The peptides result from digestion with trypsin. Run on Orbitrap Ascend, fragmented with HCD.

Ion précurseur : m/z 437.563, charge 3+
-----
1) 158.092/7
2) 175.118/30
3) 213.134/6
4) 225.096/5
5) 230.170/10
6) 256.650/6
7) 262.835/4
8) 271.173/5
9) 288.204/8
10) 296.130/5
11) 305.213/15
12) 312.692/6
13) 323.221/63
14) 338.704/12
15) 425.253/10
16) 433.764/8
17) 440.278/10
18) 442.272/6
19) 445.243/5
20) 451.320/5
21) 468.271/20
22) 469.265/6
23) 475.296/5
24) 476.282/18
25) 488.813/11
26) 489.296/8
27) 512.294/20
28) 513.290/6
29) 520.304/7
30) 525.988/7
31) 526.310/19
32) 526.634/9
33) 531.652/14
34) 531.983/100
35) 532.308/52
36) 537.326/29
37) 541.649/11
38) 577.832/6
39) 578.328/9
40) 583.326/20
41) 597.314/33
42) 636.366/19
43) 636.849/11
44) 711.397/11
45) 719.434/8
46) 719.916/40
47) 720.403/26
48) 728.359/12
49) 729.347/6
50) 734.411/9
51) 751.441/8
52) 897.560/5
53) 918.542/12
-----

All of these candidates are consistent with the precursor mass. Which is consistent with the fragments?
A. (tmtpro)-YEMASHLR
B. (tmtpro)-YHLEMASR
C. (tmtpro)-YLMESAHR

Option A: (tmtpro)-YEMASHLR. b and y ions matched to peaks: 9 for A, 2 for B and 2 for C.

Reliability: 99%
Interpreted peaks: 175.118 (y1), 288.204 (y2), 213.134 (y3++), 512.294 (y4), 256.650 (y4++), 583.326 (y5), 468.271 (b1), 597.314 (b2), 728.359 (b3), 158.092 (y1-NH3), 271.173 (y2-NH3), 440.278 (a1), 305.213 (intact tag)